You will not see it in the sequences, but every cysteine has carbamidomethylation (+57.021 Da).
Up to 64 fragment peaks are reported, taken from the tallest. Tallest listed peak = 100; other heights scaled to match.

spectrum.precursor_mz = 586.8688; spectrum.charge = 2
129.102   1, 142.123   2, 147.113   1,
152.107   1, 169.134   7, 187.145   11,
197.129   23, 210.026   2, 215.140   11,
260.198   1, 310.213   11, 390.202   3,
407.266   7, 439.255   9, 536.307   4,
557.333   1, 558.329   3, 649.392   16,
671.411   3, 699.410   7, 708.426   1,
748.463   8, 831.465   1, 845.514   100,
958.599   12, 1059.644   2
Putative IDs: unassigned

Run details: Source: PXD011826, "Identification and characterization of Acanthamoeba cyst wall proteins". Sample: Acanthamoeba castellanii str. Neff. Sample conditions: strain: Neff; material: purified mature cyst walls. Proteolytic enzyme: trypsin.